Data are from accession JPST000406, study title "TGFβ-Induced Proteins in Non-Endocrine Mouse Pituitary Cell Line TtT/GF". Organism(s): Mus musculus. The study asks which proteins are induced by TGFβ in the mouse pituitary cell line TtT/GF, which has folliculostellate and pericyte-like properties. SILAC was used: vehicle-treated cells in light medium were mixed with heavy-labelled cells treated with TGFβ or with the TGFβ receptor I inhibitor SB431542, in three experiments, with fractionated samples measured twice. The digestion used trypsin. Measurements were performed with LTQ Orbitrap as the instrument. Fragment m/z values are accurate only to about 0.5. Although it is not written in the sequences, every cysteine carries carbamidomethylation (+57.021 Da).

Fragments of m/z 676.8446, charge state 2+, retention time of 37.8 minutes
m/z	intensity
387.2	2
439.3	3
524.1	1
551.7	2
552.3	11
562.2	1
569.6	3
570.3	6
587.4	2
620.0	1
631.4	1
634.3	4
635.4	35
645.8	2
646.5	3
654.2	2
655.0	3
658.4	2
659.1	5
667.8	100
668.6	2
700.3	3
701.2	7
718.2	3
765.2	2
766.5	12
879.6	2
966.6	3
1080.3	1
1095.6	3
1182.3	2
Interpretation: QEESLMPSQAVK(+6.02) 90%
PTMs: a heavy SILAC label on K12
Formula: C50[13C]6H95N15O21S
Calculated mass: 1351.6749 Da
Precursor mass error: -0.2 ppm
Protein: EH domain-containing protein 1 (Ehd1, Q9WVK4)
Precursor neutral mass: 1351.675 Da
Fragment assignments:
ion	m/z
b3	387.2
b5-NH3	570.3
b5	587.4
y6	635.4
prec-H2O^2+	667.8
b6-H2O	700.3
b6-NH3	701.2
b6	718.2
y7	766.5
y8	879.6
y9	966.6
y10	1095.6